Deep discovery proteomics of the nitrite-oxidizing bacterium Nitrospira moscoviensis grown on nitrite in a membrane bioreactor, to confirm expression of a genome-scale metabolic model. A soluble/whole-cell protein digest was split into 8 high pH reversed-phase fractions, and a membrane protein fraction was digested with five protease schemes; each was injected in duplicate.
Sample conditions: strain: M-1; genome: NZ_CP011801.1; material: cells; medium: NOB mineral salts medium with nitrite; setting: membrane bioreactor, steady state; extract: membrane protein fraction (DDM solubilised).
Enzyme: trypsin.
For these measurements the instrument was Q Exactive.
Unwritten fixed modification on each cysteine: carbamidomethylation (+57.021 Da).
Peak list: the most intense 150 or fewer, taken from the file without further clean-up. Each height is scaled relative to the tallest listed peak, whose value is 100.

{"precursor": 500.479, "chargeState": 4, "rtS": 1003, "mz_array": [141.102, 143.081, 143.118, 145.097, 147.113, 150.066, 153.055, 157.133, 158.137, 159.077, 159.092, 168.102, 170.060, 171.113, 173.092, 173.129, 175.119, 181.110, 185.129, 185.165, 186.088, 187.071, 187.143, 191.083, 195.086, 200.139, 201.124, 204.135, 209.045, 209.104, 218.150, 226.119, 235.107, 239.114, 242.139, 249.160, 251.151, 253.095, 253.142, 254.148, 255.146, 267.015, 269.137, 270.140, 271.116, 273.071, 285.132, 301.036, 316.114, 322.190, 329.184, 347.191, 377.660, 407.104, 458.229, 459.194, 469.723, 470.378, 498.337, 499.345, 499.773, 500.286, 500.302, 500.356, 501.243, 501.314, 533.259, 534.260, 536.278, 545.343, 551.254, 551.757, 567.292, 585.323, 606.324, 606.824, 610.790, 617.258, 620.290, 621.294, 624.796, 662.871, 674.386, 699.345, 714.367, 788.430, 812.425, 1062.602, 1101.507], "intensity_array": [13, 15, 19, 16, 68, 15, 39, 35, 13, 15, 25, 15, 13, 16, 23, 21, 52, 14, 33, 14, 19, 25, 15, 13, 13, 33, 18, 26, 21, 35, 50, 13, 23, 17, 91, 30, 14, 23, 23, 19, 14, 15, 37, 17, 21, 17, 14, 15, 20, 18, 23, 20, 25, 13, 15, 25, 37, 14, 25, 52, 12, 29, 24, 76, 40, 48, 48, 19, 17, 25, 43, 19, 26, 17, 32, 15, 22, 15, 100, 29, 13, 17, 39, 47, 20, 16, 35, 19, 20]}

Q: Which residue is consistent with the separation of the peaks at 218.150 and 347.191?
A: A residue mass of 129.043, that of glutamate (E), matches the observed gap of 129.041.

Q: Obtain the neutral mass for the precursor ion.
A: First m/z − 1.00728, then × 4: 1997.887 Da.

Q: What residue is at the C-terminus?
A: The residue is lysine (K).

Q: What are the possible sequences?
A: IAHDTERDYFMSGEEAK (prob. 99%)

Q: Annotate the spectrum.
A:
y(1) 147.11
y(2) 218.15
y(3) 347.19
y(5) 533.26
y(6) 620.29
b(2) 185.13
b(3) 322.19
b(8)^2 469.72
b(9) 1101.51
b(9)^2 551.25
b(10)^2 624.80
y(2)-H2O 200.14
y(2)-NH3 201.12
y(3)-H2O 329.18
y(4)-H2O 458.23
a(2) 157.13
int. GEE 316.11
y(5) isotope 534.26
b(9)^2 isotope 551.76
y(6) isotope 621.29

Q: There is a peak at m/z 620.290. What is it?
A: At m/z 620.290 the ion is y(6), which denotes the last 6 residues (SGEEAK), charge 1+.